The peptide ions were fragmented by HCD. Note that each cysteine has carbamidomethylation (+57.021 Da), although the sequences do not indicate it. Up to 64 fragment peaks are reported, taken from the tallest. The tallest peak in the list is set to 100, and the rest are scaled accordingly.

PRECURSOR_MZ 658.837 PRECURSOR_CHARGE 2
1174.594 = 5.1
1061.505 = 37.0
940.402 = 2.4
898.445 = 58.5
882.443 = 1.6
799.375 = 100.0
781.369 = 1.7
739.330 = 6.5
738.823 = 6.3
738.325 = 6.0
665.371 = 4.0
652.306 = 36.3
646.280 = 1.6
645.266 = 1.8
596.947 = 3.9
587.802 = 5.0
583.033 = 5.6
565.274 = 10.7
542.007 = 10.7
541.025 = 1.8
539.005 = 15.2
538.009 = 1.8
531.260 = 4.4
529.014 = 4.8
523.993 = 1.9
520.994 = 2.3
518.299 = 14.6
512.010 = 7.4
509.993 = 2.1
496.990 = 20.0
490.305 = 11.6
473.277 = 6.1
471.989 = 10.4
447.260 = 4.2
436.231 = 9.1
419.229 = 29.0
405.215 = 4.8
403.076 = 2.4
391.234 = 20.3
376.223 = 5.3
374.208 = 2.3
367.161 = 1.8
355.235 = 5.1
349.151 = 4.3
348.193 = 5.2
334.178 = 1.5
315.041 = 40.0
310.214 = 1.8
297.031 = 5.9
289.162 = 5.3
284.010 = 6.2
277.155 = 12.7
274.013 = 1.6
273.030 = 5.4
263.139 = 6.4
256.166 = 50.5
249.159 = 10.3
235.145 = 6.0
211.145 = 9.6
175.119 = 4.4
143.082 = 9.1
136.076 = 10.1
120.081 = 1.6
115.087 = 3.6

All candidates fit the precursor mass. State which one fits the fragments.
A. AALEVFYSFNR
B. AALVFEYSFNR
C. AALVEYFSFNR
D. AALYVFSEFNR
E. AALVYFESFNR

Answer D: AALYVFSEFNR. Matched b and y ions stand at 9 for A, 10 for B, 10 for C, 16 for D and 14 for E.

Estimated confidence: very strong
Peak labels:
- y_1+, 175.119
- y_2+, 289.162
- y_3+, 436.231
- y_4+, 565.274
- y_5+, 652.306
- y_6+, 799.375
- y_7+, 898.445
- y_8+, 1061.505
- y_8++, 531.260
- y_9+, 1174.594
- y_9++, 587.802
- b_2+, 143.082
- b_3+, 256.166
- b_4+, 419.229
- b_5+, 518.299
- b_6+, 665.371
- y_6-H2O+, 781.369
- a_2+, 115.087
- a_4+, 391.234
- a_5+, 490.305
- YV-CO internal, 235.145
- LY-CO internal, 249.159
- YV internal, 263.139
- LY internal, 277.155
- VFS internal, 334.178
- ALY internal, 348.193
- LYV internal, 376.223
- ALYV internal, 447.260
- immonium F, 120.081
- immonium Y, 136.076